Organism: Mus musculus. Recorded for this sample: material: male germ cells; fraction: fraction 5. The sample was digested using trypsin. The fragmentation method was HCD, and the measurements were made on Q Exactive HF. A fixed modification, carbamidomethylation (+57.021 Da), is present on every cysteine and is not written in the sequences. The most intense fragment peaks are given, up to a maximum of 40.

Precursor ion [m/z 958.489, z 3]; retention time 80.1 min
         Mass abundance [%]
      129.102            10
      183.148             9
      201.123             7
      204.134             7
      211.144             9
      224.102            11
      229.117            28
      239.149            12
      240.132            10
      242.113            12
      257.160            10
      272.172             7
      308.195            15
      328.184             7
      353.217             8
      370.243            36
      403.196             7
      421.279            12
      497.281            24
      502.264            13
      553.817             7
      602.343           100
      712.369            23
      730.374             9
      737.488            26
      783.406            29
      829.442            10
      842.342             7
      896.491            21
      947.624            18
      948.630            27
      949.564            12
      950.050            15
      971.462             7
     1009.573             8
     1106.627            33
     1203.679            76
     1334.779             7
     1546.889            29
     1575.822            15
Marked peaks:
* 183.148 = internal PL-CO
* 201.123 = a(2)
* 211.144 = internal PL
* 224.102 = internal PSG-H2O
* 229.117 = b(2)
* 242.113 = internal PSG
* 272.172 = y(2)
* 308.195 = internal PPL
* 328.184 = b(3)
* 403.196 = internal PGTF
* 421.279 = internal PPLL
* 497.281 = y(4)
* 502.264 = internal PGTFV
* 553.817 = y(10)++
* 602.343 = y(11)++
* 712.369 = y(6)
* 730.374 = b(7)
* 783.406 = y(7)
* 829.442 = b(8)
* 896.491 = y(8)
* 1009.573 = y(9)
* 1106.627 = y(10)
* 1203.679 = y(11)
* 1575.822 = y(15)
Match: VEVPGTFVGPPSMPSGMPPLLASQPQPR
Confidence: 0.90
Formula: C129H205N33O37S2
Monoisotopic mass: 2872.4616 Da
Backbone bonds with an ion: 13 of 27
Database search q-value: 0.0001
Taxon: Mus musculus
Precursor neutral mass: 2872.445 Da
Order taken from the database: V1-E2, P4-F7, G9-M13, P14-M17, S23-Q24, P25-Q26, P27-R28